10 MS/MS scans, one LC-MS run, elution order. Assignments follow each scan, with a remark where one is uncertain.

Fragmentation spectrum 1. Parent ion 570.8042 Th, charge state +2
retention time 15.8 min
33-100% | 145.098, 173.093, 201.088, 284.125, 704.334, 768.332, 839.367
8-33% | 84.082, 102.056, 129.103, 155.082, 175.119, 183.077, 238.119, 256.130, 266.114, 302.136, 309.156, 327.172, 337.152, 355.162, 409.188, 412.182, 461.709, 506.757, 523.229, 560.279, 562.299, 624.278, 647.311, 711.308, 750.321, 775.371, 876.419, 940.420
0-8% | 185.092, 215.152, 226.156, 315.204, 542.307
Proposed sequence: unassigned
Observed mass: 1139.594 Da

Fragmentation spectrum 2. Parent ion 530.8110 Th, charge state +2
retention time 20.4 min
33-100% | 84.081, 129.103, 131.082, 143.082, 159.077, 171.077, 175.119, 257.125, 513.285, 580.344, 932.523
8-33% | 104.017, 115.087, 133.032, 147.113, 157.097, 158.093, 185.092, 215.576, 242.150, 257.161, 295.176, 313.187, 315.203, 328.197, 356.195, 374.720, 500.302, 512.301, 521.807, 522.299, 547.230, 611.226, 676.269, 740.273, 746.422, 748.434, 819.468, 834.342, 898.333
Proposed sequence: KP(+15.99)APAPPAPAK
Certainty: 0.90
Also possible: nothing close
Elemental formula: C49H81N13O13 | Error: -0.2 ppm | Taxon: Ectocarpus siliculosus | Observed mass: 1059.607 Da | Order not shown by the fragments: P4-A5, P6-A8, P9-A10
Ions assigned:
ion	m/z
immonium K-17	84.08
y1-18	129.10
y1	147.11
b2	242.15
b3-18	295.18
b3	313.19
y3	315.20
y8^2	374.72
p-18^2	521.81
p-17^2	522.30
y6	580.34
b8	746.42
y8	748.43
y9	819.47
y10	932.52

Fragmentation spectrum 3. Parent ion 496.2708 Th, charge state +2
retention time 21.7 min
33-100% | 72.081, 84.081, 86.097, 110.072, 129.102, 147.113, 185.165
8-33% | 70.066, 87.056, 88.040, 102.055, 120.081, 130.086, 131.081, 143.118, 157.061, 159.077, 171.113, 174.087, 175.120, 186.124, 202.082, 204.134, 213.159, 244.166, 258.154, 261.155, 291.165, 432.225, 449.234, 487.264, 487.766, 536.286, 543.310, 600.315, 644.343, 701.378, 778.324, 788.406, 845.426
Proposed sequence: RC(+57.02)LITGSGK
Certainty: 0.85
Also possible: other - 0.15
Elemental formula: C40H74N14O13S | Error: -1.0 ppm | Observed mass: 990.527 Da | Order not shown by the fragments: R1-I4, T5-G6
Ions assigned:
ion	m/z
immonium K-17	84.08
immonium L/I	86.10
y1-18	129.10
y1-17	130.09
y1	147.11
y2-18	186.12
internal-GSG	202.08
y2	204.13
y3	291.17
y5	449.23
p-18^2	487.26
b4	543.31
b6	701.38
b7	788.41
b8	845.43

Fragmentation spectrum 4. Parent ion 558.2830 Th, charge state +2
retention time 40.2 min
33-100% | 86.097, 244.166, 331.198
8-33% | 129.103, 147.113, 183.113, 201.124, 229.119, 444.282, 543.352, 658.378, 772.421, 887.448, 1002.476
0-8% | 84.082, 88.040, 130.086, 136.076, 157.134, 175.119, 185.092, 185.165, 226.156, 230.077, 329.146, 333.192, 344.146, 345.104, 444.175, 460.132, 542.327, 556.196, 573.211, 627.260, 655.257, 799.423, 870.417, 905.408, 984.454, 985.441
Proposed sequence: LDDNN(+0.98)VISPK
Certainty: 0.98
Also possible: nothing close
Elemental formula: C47H78N12O19 | Error: +0.7 ppm | Taxon: Ectocarpus siliculosus | Observed mass: 1114.551 Da | Order not shown by the fragments: none
Ions assigned:
ion	m/z
immonium K-17	84.08
immonium L/I	86.10
immonium D	88.04
y1-18	129.10
y1-17	130.09
y1	147.11
internal-SP	185.09
a2	201.12
y2-18	226.16
b2	229.12
internal-DN	230.08
y2	244.17
internal-NN(+0.98)V	329.15
y3	331.20
b3	344.15
internal-DDN	345.10
internal-DNN(+0.98)V	444.18
y4	444.28
internal-DDNN(+0.98)	460.13
y5	543.35
b5	573.21
b6-17	655.26
y6	658.38
y7	772.42
y8-17	870.42
y8	887.45
y9-17	985.44
y9	1002.48

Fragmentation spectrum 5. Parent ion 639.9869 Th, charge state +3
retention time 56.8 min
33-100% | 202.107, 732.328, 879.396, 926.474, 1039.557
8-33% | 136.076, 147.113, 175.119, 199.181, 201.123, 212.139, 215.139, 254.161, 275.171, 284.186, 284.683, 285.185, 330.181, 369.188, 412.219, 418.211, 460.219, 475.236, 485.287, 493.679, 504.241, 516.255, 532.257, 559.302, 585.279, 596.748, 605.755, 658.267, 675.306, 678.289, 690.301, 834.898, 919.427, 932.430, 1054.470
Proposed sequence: KPAPSSPFGGLFGGNGGN(+0.98)GAK
Certainty: 0.85
Also possible: other - 0.15
Elemental formula: C85H128N24O27 | Error: +0.4 ppm | Taxon: Ectocarpus siliculosus | Observed mass: 1916.939 Da | Order not shown by the fragments: K1-G10, G14-N15, G16-N18, G19-A20
Ions assigned:
ion	m/z
y1	147.11
y2-17	201.12
y3	275.17
y6	504.24
y8	675.31
y9	732.33
y10	879.40
b10	926.47
b11	1039.56

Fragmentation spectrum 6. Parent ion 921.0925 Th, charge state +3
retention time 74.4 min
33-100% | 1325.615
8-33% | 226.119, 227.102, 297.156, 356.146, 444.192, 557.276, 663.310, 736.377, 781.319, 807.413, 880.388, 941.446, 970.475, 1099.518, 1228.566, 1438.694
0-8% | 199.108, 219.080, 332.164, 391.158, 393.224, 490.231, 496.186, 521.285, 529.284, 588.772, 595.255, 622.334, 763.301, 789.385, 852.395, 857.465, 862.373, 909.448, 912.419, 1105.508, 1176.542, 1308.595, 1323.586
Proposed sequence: TGYC(+71.04)VGEVPQAM(+15.99)LPEEYANTQFAR
Certainty: 0.70
Also possible: other - 0.30
Observed mass: 2760.256 Da
Ions assigned:
ion	m/z
internal-PE-28	199.11
internal-AM(+15.99)	219.08
internal-PQ	226.12
internal-PE	227.10
internal-PQA	297.16
internal-AM(+15.99)L	332.16
internal-PEE	356.15
y3	393.22
internal-PQAM(+15.99)	444.19
b4	496.19
y4	521.29
internal-PQAM(+15.99)L	557.28
b5	595.26
y5	622.33
y11^2	663.31
y6	736.38
b7-18	763.30
b7	781.32
y7	807.41
a8	852.40
b8-18	862.37
b8	880.39
y16-64^2	909.45
y16^2	941.45
y8	970.48
y9	1099.52
b10	1105.51
b11	1176.54
y10	1228.57
y11-17	1308.60
b12	1323.59
y11	1325.62
y12	1438.69

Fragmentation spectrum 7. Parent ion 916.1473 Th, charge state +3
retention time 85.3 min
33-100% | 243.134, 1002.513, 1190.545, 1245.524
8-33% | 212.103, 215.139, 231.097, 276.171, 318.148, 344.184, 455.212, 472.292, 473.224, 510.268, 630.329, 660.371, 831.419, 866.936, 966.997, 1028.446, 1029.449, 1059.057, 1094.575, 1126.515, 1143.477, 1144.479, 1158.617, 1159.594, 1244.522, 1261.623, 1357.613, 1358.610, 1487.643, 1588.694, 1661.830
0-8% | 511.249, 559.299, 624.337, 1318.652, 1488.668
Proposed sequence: LGM(+15.99)LQALASLAPVFKPGC(+71.04)SDLSGEVR
Certainty: 0.35
Also possible: other - 0.65
Observed mass: 2745.420 Da
Ions assigned:
ion	m/z
internal-FK	276.17
b3	318.15
internal-PVFK	472.29
b6	630.33
y6	660.37
y15^2	831.42
y16^2	866.94
y18^2	967.00
y19^2	1002.51
y20^2	1059.06
y21^2	1094.58
y11	1190.55
y12	1318.65
y15	1661.83

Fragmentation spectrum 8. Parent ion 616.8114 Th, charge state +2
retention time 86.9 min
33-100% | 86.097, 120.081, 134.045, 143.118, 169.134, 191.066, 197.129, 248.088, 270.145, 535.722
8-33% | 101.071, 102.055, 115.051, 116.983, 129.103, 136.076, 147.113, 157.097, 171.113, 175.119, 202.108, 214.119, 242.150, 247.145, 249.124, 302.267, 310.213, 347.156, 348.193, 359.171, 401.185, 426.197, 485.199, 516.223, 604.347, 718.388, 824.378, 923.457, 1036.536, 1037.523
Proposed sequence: GIDGPVTFVVGGD
Certainty: 0.75
Also possible: other - 0.25
Observed mass: 1231.608 Da
Ions assigned:
ion	m/z
immonium L/I	86.10
internal-GG	115.05
immonium F	120.08
internal-VG-28	129.10
y1	134.05
a2	143.12
internal-VG	157.10
internal-PV-28	169.13
b2	171.11
y2	191.07
internal-PV	197.13
internal-VGG	214.12
internal-FV	247.15
y3	248.09
internal-TF	249.12
y4	347.16
internal-VTF	348.19

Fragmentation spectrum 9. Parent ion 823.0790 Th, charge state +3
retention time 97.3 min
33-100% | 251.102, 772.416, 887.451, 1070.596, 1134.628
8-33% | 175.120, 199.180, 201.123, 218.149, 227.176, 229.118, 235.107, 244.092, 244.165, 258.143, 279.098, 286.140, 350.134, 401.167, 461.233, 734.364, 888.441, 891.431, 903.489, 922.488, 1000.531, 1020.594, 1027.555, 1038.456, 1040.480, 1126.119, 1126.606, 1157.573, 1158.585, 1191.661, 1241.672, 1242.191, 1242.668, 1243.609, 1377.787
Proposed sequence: ISFANC(+71.04)IYGLANELDPTIDAQK
Certainty: 0.35
Also possible: other - 0.65
Observed mass: 2466.215 Da
Ions assigned:
ion	m/z
b2	201.12
y2-17	258.14
y4	461.23
y14-17^2	734.36
y7	772.42
y8	887.45
y9	1000.53
b9	1040.48
y11	1243.61

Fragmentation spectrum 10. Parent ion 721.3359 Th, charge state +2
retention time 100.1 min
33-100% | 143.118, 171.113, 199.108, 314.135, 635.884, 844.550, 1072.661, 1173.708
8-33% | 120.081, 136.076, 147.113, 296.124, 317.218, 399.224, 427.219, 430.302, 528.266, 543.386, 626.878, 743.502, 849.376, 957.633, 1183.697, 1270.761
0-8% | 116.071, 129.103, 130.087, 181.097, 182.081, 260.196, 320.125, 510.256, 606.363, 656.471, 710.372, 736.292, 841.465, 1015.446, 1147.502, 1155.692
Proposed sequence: IPGDFGFDPSNLY
Certainty: 0.75
Also possible: other - 0.25
Observed mass: 1440.657 Da
Ions assigned:
ion	m/z
immonium F	120.08
immonium Y	136.08
y1	182.08
b8	849.38
b10-18	1015.45
b11	1147.50

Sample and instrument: The biological source of the sample is Ectocarpus siliculosus. Sample conditions: strain: Ec32; material: histones from isolated nuclei; extract: acid-extracted histones, SDS-PAGE gel band, protease digest. Peptides were generated by digestion with trypsin. Note that the data were acquired on Q Exactive HF-X with HCD fragmentation.